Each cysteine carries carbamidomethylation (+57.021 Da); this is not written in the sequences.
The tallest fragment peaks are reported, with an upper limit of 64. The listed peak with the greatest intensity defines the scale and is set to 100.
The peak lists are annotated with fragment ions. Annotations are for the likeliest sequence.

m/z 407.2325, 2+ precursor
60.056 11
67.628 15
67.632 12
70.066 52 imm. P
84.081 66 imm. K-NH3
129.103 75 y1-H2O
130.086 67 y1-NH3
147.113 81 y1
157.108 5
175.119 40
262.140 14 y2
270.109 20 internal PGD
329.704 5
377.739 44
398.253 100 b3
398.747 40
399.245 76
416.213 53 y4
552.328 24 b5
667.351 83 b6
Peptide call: RIQPGDK
Match confidence: good, 95%
Other contenders: none in contention
PTMs: none; Elemental formula: C34H60N12O11; Calculated mass: 812.4505 Da; Matched intensity: 72%; Bond coverage: 3 of 6; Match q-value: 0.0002; Taxon: Pseudomonas putida; Residues whose order the peaks leave open: R1-Q3, P4-G5

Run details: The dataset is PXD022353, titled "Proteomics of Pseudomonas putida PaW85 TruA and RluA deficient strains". The sample was taken from Pseudomonas putida KT2440. The sample: strain: PaW85 (KT2440 isogenic); material: whole cells; genotype: wild type; medium: M9 glucose + casamino acids; time: mid-log phase. Proteolytic enzyme: trypsin. Instrument | LTQ Orbitrap XL.